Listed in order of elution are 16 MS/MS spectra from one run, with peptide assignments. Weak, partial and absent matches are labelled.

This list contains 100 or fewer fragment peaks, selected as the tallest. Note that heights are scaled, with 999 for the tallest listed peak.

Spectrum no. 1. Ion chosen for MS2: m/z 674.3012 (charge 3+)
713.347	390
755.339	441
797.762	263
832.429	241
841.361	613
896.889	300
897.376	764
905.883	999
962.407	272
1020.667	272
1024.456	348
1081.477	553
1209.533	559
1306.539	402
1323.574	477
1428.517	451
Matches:
- PIEGDWNGAGC[+71.0371]HTNYSTK (prob. 90%)
Observed mass: 2019.882 Da
Interpreted peaks: 713.347 y6, 1024.456 y8, 1081.477 y9, 1209.533 y11, 1323.574 y12, 755.339 y13++, 841.361 y15++, 905.883 y16++, 962.407 y17++, 1306.539 y12-NH3, 897.376 y16-NH3++

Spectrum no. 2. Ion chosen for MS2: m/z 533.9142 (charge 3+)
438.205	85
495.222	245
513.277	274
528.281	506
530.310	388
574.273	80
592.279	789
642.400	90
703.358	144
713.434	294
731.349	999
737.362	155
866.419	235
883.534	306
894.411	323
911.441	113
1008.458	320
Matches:
- RLQDW[Dioxidation]YNPGSM[Oxidation]GK (prob. 85%)
Matched intensity: 75%
Bonds covered: 6 of 12
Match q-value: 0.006
Observed mass: 1598.721 Da
Interpreted peaks: 438.205 y4, 495.222 y5, 592.279 y6, 513.277 b4, 731.349 b5, 894.411 b6, 1008.458 b7, 528.281 y6-CH4SO, 574.273 y6-H2O, 703.358 a5, 866.419 a6

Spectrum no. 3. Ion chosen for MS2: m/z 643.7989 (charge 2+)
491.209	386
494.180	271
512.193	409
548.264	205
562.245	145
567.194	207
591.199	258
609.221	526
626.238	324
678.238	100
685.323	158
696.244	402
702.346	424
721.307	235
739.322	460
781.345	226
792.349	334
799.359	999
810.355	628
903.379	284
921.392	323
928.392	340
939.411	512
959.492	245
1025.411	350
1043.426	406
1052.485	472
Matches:
- AYIEALNEDPK + an aluminium ion in place of three protons (+23.958 Da) (site open) (prob. 90%)
Observed mass: 1285.583 Da
Interpreted peaks: 512.193 y4, 626.238 y5, 739.322 y6, 810.355 y7, 939.411 y8, 1052.485 y9, 548.264 b5, 928.392 b8, 1043.426 b9, 494.180 y4-H2O, 609.221 y5-NH3, 721.307 y6-H2O, 792.349 y7-H2O, 921.392 y8-H2O, 1025.411 b9-H2O

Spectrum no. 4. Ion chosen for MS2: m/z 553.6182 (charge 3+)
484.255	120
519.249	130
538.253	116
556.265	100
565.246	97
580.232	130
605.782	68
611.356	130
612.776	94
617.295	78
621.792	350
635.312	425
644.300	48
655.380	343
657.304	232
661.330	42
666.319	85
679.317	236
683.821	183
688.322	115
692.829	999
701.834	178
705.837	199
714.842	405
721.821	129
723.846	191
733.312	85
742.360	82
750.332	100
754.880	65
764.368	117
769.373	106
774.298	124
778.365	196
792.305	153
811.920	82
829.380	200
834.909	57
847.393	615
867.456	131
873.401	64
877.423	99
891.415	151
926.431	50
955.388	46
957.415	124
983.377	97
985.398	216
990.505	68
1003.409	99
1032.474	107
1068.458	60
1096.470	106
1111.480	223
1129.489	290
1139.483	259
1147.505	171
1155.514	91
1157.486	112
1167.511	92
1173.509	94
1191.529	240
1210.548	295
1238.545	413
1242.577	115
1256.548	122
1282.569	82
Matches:
- LVAAIDGQPDPGGPTVK + an aluminium ion in place of three protons (+23.958 Da) (site open) (prob. 40%)
Observed mass: 1657.833 Da
Interpreted peaks: 655.380 y7, 891.415 y9, 1191.529 y12, 688.322 y14++, 723.846 y15++, 873.401 y9-H2O, 1173.509 y12-H2O, 644.300 y13-NH3++, 679.317 y14-H2O++, 714.842 y15-H2O++, 764.368 y16-H2O++

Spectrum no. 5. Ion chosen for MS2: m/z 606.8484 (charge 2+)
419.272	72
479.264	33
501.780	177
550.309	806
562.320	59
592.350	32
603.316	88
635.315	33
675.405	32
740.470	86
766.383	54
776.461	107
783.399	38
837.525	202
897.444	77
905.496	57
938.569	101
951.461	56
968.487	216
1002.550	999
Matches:
- LPPETLSASGLK (prob. 99%)
Matched intensity: 67%
Bonds covered: 6 of 11
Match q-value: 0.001
Observed mass: 1211.682 Da
Interpreted peaks: 562.320 y6, 675.405 y7, 776.461 y8, 905.496 y9, 1002.550 y10, 501.780 y10++, 550.309 y11++

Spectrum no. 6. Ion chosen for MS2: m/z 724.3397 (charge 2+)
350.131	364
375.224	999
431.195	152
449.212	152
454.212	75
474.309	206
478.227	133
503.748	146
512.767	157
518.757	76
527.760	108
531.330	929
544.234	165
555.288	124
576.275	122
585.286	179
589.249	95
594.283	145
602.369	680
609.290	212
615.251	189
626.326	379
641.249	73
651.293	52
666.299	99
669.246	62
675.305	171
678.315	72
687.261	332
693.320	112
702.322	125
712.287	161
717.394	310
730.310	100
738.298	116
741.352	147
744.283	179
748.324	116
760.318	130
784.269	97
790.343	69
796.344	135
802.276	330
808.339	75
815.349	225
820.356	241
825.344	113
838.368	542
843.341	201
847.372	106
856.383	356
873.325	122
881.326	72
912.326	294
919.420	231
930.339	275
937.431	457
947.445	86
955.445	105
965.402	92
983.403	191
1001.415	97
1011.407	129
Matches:
- ETYVVDDAGVLSR plus an aluminium ion in place of three protons (+23.958 Da), site not determined (prob. 90%)
Observed mass: 1446.665 Da
Interpreted peaks: 474.309 y4, 531.330 y5, 602.369 y6, 717.394 y7, 856.383 y8, 955.445 y9, 478.227 y9++, 527.760 y10++, 609.290 y11++, 838.368 y8-H2O, 937.431 y9-H2O, 518.757 y10-H2O++, 651.293 y12-NH3++

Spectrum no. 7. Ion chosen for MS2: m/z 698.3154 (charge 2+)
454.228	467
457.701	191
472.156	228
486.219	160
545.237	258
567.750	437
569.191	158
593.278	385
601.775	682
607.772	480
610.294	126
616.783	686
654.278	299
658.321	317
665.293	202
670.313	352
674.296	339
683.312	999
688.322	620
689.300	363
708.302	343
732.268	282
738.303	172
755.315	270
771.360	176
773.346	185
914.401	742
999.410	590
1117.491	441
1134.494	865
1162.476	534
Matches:
- YPGGAFDPLGYSK and an aluminium ion in place of three protons (+23.958 Da), position not fixed by the fragments (prob. 90%)
Observed mass: 1394.616 Da
Interpreted peaks: 454.228 y4, 616.783 y12++, 593.278 b6, 732.268 b7, 999.410 b10, 1162.476 b11, 1117.491 y11-H2O, 607.772 y12-H2O++, 689.300 precursor-H2O++, 569.191 int. PGGAFD[Cation:Al]

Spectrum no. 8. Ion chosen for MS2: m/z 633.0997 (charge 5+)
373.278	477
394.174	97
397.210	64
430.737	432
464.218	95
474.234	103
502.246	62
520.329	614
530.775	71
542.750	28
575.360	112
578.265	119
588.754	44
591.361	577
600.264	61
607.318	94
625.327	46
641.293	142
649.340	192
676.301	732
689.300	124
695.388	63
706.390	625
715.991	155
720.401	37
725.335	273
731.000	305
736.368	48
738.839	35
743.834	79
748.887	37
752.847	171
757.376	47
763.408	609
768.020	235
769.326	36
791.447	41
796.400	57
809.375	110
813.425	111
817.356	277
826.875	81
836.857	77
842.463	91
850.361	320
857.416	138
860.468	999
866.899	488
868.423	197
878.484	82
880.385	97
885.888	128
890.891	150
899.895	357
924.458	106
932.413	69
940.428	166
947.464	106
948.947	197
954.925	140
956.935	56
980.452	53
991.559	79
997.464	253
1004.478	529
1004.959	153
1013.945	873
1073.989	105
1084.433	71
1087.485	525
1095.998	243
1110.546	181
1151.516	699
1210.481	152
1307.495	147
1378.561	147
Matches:
- YM[+15.9949]VFACSDSRVCPSHVLDFQPGDAFVVR (prob. 80%)
- YMVFACSDSRVCPSH[+15.9949]VLDFQPGDAFVVR (prob. 5%)
Observed mass: 3160.462 Da
Interpreted peaks for the first candidate: 520.329 y4, 591.361 y5, 706.390 y6, 763.408 y7, 860.468 y8, 430.737 y8++, 588.754 b10++, 1378.561 b12, 850.361 b15++, 899.895 b16++, 600.264 b16+++, 1013.945 b18++, 676.301 b18+++, 1087.485 b19++, 725.335 b19+++, 1151.516 b20++, 768.020 b20+++, 842.463 y8-H2O, 890.891 b16-H2O++, 1004.959 b18-H2O++

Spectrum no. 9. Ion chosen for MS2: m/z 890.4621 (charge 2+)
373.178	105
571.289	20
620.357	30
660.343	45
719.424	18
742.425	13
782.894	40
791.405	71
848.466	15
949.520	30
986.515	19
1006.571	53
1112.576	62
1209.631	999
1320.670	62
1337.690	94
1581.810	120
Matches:
- PTPFQPYTEVFGIQR (prob. 99%)
Matched intensity: 89%
Bonds covered: 8 of 14
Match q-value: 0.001
Observed mass: 1778.910 Da
Interpreted peaks: 620.357 y5, 719.424 y6, 848.466 y7, 949.520 y8, 1112.576 y9, 1209.631 y10, 1337.690 y11, 1581.810 y13, 791.405 y13++, 571.289 b5, 1320.670 y11-NH3, 660.343 y11-H2O++, 782.894 y13-NH3++

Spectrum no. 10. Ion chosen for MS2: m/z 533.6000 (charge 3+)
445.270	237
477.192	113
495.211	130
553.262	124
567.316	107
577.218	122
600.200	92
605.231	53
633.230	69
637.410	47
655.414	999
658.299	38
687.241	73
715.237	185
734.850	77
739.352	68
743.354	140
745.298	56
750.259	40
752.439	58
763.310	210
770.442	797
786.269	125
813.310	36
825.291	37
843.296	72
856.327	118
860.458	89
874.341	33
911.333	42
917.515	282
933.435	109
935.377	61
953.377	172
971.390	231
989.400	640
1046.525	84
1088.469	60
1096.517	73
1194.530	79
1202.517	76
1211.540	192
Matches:
- IGIINVPEWYDAGK, carrying an aluminium ion in place of three protons (+23.958 Da) at an undetermined site (prob. 90%)
Observed mass: 1597.778 Da
Interpreted peaks: 553.262 y5, 739.352 y6, 989.400 y8, 495.211 y8++, 1088.469 y9, 1202.517 y10, 658.299 y11++, 743.354 y13++, 860.458 b8, 1046.525 b9, 874.341 y7-H2O, 971.390 y8-H2O, 734.850 y13-NH3++, 715.237 int. PE[Cation:Al]WYD, 786.269 int. PE[Cation:Al]WYDA

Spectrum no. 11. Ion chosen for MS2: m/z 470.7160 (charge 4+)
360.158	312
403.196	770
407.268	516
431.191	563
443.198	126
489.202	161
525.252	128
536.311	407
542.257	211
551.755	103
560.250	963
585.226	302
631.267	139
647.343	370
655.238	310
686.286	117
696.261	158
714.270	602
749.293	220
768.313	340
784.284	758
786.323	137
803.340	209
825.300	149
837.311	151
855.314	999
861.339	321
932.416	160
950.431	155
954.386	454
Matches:
- APDFEAEAVFDQEFIK with an aluminium ion in place of three protons (+23.958 Da) (unlocalised) (prob. 40%)
Observed mass: 1878.835 Da
Interpreted peaks: 407.268 y3, 536.311 y4, 431.191 b4, 655.238 b6, 784.284 b7, 855.314 b8, 954.386 b9, 647.343 y5-NH3, 837.311 b8-H2O, 360.158 int. PDF

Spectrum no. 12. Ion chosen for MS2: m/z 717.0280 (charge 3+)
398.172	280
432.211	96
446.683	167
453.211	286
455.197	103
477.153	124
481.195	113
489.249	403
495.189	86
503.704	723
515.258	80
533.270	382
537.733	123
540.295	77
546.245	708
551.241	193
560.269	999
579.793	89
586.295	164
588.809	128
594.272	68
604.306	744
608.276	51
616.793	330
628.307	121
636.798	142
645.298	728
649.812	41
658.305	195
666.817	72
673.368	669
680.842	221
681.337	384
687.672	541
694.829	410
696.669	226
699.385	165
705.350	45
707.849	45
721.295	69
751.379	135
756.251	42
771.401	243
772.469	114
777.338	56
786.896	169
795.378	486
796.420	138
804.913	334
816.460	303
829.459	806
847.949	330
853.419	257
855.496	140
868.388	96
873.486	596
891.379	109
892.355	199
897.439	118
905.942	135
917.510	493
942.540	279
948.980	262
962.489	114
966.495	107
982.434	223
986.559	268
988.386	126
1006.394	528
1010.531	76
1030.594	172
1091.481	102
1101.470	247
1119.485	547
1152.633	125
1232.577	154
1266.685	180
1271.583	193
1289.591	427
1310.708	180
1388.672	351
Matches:
- HLSDPFGNNLLTVIAGTAER with an aluminium ion in place of three protons (+23.958 Da); the site is not settled (prob. 40%)
Observed mass: 2148.062 Da
Interpreted peaks: 533.270 y5, 604.306 y6, 816.460 y8, 917.510 y9, 1030.594 y10, 721.295 b6, 892.355 b8, 446.683 b8++, 1006.394 b9, 503.704 b9++, 1119.485 b10, 1232.577 b11, 616.793 b11++, 515.258 y5-H2O, 586.295 y6-H2O, 699.385 y7-H2O, 897.439 y17-H2O++, 988.386 b9-H2O, 495.189 b9-NH3++, 1101.470 b10-H2O, 551.241 b10-H2O++, 608.276 b11-NH3++, 658.305 b12-H2O++, 707.849 b13-H2O++

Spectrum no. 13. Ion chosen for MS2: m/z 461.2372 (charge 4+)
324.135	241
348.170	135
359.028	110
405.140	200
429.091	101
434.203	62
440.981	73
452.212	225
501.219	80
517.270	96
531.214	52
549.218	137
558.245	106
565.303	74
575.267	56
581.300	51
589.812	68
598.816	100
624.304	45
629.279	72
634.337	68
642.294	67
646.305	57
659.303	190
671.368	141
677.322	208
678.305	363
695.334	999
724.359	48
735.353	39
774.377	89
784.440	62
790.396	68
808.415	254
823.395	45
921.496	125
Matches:
- WAM[Oxidation]LGAAGFIIPEALNK with an aluminium ion in place of three protons (+23.958 Da) (unlocalised) (prob. 25%)
- W[Oxidation]AMLGAAGFIIPEALNK with an aluminium ion in place of three protons (+23.958 Da); the site is not settled (prob. 10%)
Observed mass: 1840.920 Da
Interpreted peaks for the first candidate: 695.334 y6, 348.170 y6++, 808.415 y7, 921.496 y8, 598.816 y11++, 634.337 y12++, 575.267 b5, 646.305 b6, 677.322 y6-H2O, 678.305 y6-NH3, 589.812 y11-H2O++

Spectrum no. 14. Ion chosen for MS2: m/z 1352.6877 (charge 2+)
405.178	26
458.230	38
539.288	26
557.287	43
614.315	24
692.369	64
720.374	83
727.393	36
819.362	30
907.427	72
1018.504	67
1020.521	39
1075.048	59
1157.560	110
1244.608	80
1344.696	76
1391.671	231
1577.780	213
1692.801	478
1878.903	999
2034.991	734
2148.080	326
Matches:
- LNTEVLGVSVDSVFSHLAW[Dioxidation]VQTDR (prob. 80%)
Observed mass: 2703.361 Da
Interpreted peaks: 907.427 y7, 1020.521 y8, 1157.560 y9, 1244.608 y10, 1391.671 y11, 1577.780 y13, 1692.801 y14, 1878.903 y16, 2034.991 y18, 2148.080 y19, 458.230 b4, 557.287 b5, 727.393 b7, 819.362 y6-NH3, 539.288 b5-H2O

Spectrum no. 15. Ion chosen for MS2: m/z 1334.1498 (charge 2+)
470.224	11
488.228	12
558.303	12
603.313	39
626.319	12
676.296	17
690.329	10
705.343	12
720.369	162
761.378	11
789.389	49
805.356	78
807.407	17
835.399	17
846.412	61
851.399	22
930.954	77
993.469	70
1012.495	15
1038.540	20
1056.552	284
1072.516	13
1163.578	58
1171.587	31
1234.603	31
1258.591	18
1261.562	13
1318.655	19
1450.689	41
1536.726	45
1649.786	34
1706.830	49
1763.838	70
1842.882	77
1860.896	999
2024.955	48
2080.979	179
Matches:
- LTGTDVGYPGGLW[Dioxidation]FDPLGWGSGSPAK (prob. 90%)
Matched intensity: 77%
Bonds covered: 14 of 25
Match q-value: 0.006
Observed mass: 2666.285 Da
Interpreted peaks: 603.313 y7, 789.389 y8, 846.412 y9, 1056.552 y11, 1171.587 y12, 1318.655 y13, 1536.726 y14, 1649.786 y15, 1706.830 y16, 1763.838 y17, 1860.896 y18, 930.954 y18++, 1012.495 y19++, 2080.979 y20, 488.228 b5, 1038.540 y11-H2O, 1842.882 y18-H2O, 470.224 b5-H2O, 626.319 b7-H2O, 690.329 int. PGGLW[Dioxidation]F

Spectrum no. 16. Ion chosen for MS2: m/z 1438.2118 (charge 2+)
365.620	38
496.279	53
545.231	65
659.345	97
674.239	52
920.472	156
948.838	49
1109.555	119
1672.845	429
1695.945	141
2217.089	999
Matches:
- GLDPLYPGGAFDPLNLAEDPEAFSELK (prob. 60%)
Observed mass: 2874.409 Da
Interpreted peaks: 920.472 y8, 1672.845 y15, 2217.089 y21, 496.279 b5, 659.345 b6

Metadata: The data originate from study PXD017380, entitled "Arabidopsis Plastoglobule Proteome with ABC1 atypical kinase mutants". The analysed material came from Arabidopsis thaliana. Enzyme: trypsin. The measurements were made on Q Exactive.